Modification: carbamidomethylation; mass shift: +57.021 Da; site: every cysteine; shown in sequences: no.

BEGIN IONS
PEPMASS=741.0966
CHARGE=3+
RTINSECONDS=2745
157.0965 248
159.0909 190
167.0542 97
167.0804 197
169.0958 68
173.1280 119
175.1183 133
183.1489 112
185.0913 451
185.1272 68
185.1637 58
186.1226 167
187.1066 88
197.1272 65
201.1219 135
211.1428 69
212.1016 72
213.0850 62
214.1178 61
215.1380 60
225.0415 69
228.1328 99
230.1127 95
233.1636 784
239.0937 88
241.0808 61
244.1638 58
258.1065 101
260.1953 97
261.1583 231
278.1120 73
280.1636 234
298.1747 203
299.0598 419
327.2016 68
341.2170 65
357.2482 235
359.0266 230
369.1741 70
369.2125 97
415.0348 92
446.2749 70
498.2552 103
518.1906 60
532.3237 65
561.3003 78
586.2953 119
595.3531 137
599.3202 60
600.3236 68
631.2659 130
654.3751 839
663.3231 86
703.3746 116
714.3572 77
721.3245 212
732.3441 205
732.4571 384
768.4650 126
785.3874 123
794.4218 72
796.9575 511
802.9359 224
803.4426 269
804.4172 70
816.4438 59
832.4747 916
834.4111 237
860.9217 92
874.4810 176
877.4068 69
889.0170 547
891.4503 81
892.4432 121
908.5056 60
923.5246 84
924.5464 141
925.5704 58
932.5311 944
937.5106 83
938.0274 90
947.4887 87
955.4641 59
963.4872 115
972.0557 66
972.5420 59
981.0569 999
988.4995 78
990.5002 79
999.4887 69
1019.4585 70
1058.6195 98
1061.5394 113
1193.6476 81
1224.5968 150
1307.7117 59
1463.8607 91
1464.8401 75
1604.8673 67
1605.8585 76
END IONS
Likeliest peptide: LFPSLAEGQQIIRPLSNPIK [99%]
Mods: none; Formula: C102H169N27O28; Calculated mass: 2220.2630 Da; Explained intensity: 53%; Cleavages seen: 8 of 19; Neutral mass: 2220.268 Da
Assigned peaks: y2 = 260.20, y3 = 357.25, y13 = 1463.86, y14++ = 796.96, y16++ = 889.02, y17++ = 932.53, y18++ = 981.06, b2 = 261.16, b15++ = 832.47, y6-NH3 = 654.38, y6-H2O++ = 327.20, y17-H2O++ = 923.52, y18-H2O++ = 972.06, b18-H2O++ = 972.54, a2 = 233.16, internal PS-CO = 157.10, internal PS-H2O = 167.08, internal SL-CO = 173.13, internal PL-CO = 183.15, internal PS = 185.09, internal LA = 185.13, internal SL = 201.12, internal PL = 211.14, internal NP = 212.10, internal AEG = 258.11, internal PSL-H2O = 280.16, internal PSL = 298.17, internal PSLA = 369.21, internal PSLAE = 498.26

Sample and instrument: Species sampled: Nicotiana benthamiana. Experimental condition: material: leaf; treatment: biotin labelling; time: 30 min; extract: streptavidin enrichment of biotinylated proteins. Proteolytic enzyme: trypsin. The instrument in this experiment was Q Exactive; ions were fragmented by HCD.